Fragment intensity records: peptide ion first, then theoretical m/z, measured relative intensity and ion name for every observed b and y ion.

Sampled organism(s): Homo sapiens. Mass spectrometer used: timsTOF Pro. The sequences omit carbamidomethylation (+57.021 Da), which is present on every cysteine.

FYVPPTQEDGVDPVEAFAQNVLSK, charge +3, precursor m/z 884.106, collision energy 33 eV
234.145 : 77 "y2"
311.139 : 48 "b2"
347.229 : 65 "y3"
410.207 : 100 "b3"
446.297 : 58 "y4"
453.756 : 65 "y8^2+"
489.274 : 79 "y9^2+"
553.796 : 92 "y10^2+"
560.340 : 62 "y5"
604.313 : 39 "b5"
651.856 : 56 "y12^2+"
688.399 : 66 "y6"
705.361 : 58 "b6"
709.370 : 51 "y13^2+"
758.904 : 42 "y14^2+"
759.436 : 36 "y7"
787.415 : 79 "y15^2+"
833.419 : 51 "b7"
906.504 : 51 "y8"
909.449 : 54 "y17^2+"
962.462 : 42 "b8"
977.541 : 40 "y9"
1106.584 : 51 "y10"
1121.055 : 8 "y21^2+"
1134.510 : 32 "b10"
1205.652 : 45 "y11"
1233.579 : 78 "b11"
1302.705 : 85 "y12"
1348.606 : 35 "b12"
1544.727 : 22 "b14"

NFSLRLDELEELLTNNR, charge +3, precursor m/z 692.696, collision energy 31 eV
349.151 : 48 "b3"
403.205 : 77 "y3"
488.248 : 20 "b8^2+"
504.252 : 91 "y4"
617.337 : 46 "y5"
618.336 : 44 "b5"
730.421 : 50 "y6"
731.420 : 34 "b6"
846.447 : 35 "b7"
859.463 : 79 "y7"
907.984 : 49 "y15^2+"
975.489 : 20 "b8"
981.518 : 100 "y16^2+"

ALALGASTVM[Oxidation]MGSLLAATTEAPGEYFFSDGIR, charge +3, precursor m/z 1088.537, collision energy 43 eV
369.250 : 49 "b4"
460.251 : 79 "y4"
497.308 : 64 "b6"
547.283 : 36 "y5"
584.340 : 32 "b7"
644.304 : 76 "y11^2+"
679.822 : 100 "y12^2+"
685.388 : 41 "b8"
784.456 : 36 "b9"
841.420 : 22 "y7"
931.492 : 34 "b10"
1004.484 : 29 "y8"
1062.532 : 48 "b11"
1287.600 : 35 "y11"
1319.670 : 6 "b14"
1487.680 : 45 "y13"